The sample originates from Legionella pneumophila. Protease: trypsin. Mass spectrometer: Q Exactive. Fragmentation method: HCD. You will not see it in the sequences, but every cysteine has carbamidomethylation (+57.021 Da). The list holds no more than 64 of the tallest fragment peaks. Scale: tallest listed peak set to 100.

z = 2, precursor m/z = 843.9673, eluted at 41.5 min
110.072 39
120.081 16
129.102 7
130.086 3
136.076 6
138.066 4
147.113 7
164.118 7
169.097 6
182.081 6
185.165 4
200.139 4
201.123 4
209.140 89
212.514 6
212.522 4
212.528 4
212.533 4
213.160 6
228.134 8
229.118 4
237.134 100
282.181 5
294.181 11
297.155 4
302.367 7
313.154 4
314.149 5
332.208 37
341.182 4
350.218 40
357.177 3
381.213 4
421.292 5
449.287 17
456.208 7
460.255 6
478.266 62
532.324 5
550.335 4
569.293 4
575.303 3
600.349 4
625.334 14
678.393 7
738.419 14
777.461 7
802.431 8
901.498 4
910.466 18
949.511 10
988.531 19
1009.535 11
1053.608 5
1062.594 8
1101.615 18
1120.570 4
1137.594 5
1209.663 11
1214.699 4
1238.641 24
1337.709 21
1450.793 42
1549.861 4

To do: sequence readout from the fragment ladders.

The precursor appears at m/z 843.9673 with charge 2+; its neutral mass is 1685.920 Da.

y series, C-terminal end first, starting from the mass of water plus a proton (19.018):
y1 147.113: +128.095 = K
y2 294.181: +147.068 = F
y3 381.213: +87.032 = S
y4 478.266: +97.053 = P
y5 625.334: +147.068 = F
y6 738.419: +113.085 = L/I
y8 910.466: +172.047 = a gap that may be D + G (this step gives no order)
y9 1009.535: +99.069 = V
y10 1137.594: +128.059 = Q
y11 1238.641: +101.047 = T
y12 1337.709: +99.068 = V
y13 1450.793: +113.084 = L/I
y14 1549.861: +99.068 = V
Gap from the last y ion to MH+: 137.07 = H

b-ion ladder, read starting at the N-terminus, from a single proton (1.007):
b2 237.134: +236.127 = a gap that may be H + V (this step gives no order)
b3 350.218: +113.084 = L/I
b4 449.287: +99.069 = V
b5 550.335: +101.048 = T
b6 678.393: +128.058 = Q
b7 777.461: +99.068 = V
b9 949.511: +172.050 = a gap that may be D + G (this step gives no order)
b10 1062.594: +113.083 = L/I
b11 1209.663: +147.069 = F

Partial sequence: HVLVTQV{172.050}LFPSFK. Any L could be I.

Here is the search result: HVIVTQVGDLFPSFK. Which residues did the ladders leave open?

Gap 172.050 -> GD (172.048)
Peptide mass: 1685.914 Da (calculated).

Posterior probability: 0.99
Annotated peaks:
  110.072 H immonium
  120.081 F immonium
  129.102 y1-18
  130.086 y1-17
  147.113 y1
  185.165 int. VI-28
  200.139 int. QV-28
  201.123 int. VT
  209.140 a2
  213.160 int. VI
  228.134 int. QV
  229.118 int. DL
  237.134 b2
  294.181 y2
  332.208 b3-18
  350.218 b3
  381.213 y3
  421.292 a4
  449.287 b4
  460.255 y4-18
  478.266 y4
  532.324 b5-18
  550.335 b5
  625.334 y5
  678.393 b6
  738.419 y6
  777.461 b7
  910.466 y8
  949.511 b9
  1009.535 y9
  1062.594 b10
  1120.570 y10-17
  1137.594 y10
  1209.663 b11
  1238.641 y11
  1337.709 y12
  1450.793 y13
  1549.861 y14